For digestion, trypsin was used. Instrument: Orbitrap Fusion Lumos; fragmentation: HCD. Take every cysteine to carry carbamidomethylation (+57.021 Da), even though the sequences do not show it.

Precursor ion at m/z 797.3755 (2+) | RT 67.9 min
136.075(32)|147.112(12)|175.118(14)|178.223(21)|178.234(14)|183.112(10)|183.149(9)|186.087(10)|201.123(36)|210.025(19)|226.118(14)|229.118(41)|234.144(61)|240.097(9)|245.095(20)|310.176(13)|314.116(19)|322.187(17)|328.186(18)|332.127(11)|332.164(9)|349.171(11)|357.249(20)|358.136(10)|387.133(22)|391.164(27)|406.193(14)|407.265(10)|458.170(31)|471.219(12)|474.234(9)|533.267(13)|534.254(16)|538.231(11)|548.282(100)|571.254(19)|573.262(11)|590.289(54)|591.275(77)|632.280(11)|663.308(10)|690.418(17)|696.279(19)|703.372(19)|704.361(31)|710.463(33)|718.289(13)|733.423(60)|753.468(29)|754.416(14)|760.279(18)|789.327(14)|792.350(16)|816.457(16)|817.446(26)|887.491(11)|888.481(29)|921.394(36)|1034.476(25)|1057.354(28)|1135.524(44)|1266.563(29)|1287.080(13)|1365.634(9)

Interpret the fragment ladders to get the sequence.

Precursor neutral mass is 1592.736 Da (m/z 797.3755, charge state 2+).

y series, read from the C-terminus, beginning at water plus a proton (19.018):
y1 175.118: +156.100 = R
y2 322.187: +147.069 = F
y4 548.282: +226.095 = possibly E + P
y5 663.308: +115.026 = D
y6 792.350: +129.042 = E
y7 921.394: +129.044 = E
y8 1034.476: +113.082 = L/I
y9 1135.524: +101.048 = T
y10 1266.563: +131.039 = M
y11 1365.634: +99.071 = V
Subtract the last y ion from the whole peptide (MH+): 228.11 = possibly D + L/I, or E + V, or M + P

b series (read from the N-terminus; start 1.007, a proton):
b2 229.118: +228.111 = possibly D + L/I, or E + V, or M + P
b3 328.186: +99.068 = V

These steps get as far as [228.111]VMTLEED[226.095]FR, leaving the gaps open. Mass does not tell L from I, so L stands for either.

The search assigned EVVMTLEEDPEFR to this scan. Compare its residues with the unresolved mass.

EV accounts for the 228.111 gap (calc. 228.111).
PE accounts for the 226.095 gap (calc. 226.095).
Its calculated mass is 1592.739 Da, and the precursor gives 1592.736.

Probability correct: 99%
Explained peaks: y1 at 175.118; y2 at 322.187; y4 at 548.282; y5 at 663.308; y6 at 792.350; y7 at 921.394; y8 at 1034.476; y9 at 1135.524; y10 at 1266.563; y11 at 1365.634; b2 at 229.118; b3 at 328.186; b3-H2O at 310.176; a2 at 201.123; int(VMT) at 332.164